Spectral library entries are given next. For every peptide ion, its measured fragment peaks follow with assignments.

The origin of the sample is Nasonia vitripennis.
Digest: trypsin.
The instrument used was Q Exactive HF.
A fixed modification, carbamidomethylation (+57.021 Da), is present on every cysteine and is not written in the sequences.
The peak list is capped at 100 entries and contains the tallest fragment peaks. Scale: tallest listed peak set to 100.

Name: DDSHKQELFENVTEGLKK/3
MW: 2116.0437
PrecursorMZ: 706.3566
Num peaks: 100
147.112 55 y1
157.096 37
171.112 11
175.118 44
185.164 10
186.123 11
197.127 12
200.102 27
200.139 10
201.123 12
207.112 34
213.122 16
215.138 13
226.119 16
228.135 11
230.078 13
235.106 12
240.132 11
243.108 12
246.182 13
272.171 10
275.207 25 y2
277.115 11
301.128 13
302.458 25
339.166 14
356.143 31
356.192 36
420.672 10 b7^2
426.194 10
439.216 12
445.206 10
445.311 40 y4
455.152 10 b4
463.221 65
467.217 11
468.206 33 b8-H2O^2
469.275 12
477.215 46 b8^2
528.240 12
536.752 29
545.302 49
550.751 16 b9^2
563.274 12
598.279 10
601.273 10
613.316 26
615.273 15 b10^2
629.669 10 y16^3
646.354 45
647.342 31
649.786 12
670.968 10
672.281 26
672.796 11
674.838 10
675.403 100 y6
688.338 14
696.865 42
697.374 43
700.330 14
700.678 43 precursor-NH3^3
713.314 11 b12-NH3^2
714.380 31
715.407 49
716.399 10
721.844 10 b12^2
759.433 48
774.464 32 y7
780.412 10
813.461 54
814.448 12
816.458 57
830.477 48
831.949 10 y14^2
840.356 13 b7
847.407 10
848.378 11
871.463 13
882.399 12
888.514 82 y8
908.415 12
917.513 68
918.501 28
926.527 36
927.496 50
944.515 81
953.425 40 b8
983.464 10
988.524 15
1000.531 15 y9-NH3
1017.560 46 y9
1018.551 30
1054.456 10
1055.580 33
1057.596 55
1164.615 34 y10
1168.648 14
1176.615 16
1246.621 10
Confidence in the match: secure, 99%

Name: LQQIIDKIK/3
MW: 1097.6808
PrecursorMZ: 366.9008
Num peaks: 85
84.045 5 Q-NH3 immonium
84.081 13 K-NH3 immonium
86.097 100 L/I immonium
88.040 2 D immonium
101.071 4 Q immonium
102.055 2
110.071 4
120.081 8
129.066 3
129.102 26 y1-H2O
130.065 1
130.086 10 y1-NH3
131.118 9
136.076 6
146.092 1
147.113 18 y1
159.092 1
169.134 2
173.128 2
175.119 5
185.165 3
196.144 2
197.129 5
199.180 3
201.124 2 int ID-CO
208.097 1
212.103 2
214.155 4 a2
219.640 2
225.122 3 b2-NH3
226.118 3
226.154 2
228.152 3
229.118 1 int ID
233.132 2
239.114 2
240.097 6
242.150 10 b2
242.186 2 y2-H2O
244.130 5 int DK
244.166 9
246.156 1
253.093 1
257.125 2 int QQ
260.196 7 y2
288.203 2
308.704 1 y5^2
322.116 1
322.186 2
325.186 3
335.729 8
339.203 2
340.124 2
343.172 1
352.196 1 b3-H2O
353.181 7 b3-NH3
357.212 5 int IDK
361.241 1
370.208 10 b3
374.214 2
388.291 6 y3
411.259 2
420.270 5 y7-H2O^2
420.765 5 y7-NH3^2
438.269 1
446.200 2
466.267 1 b4-NH3
470.296 3 int IIDK
474.328 3
475.787 2
476.279 2
483.290 3 b4
484.300 9 y8-H2O^2
484.795 12 y8-NH3^2
503.188 1
503.318 17 y4
521.222 3
551.309 1
580.318 2
597.403 2
616.402 12 y5
632.229 4
708.406 1
729.488 4 y6
745.313 2
Confidence in the match: secure, 99%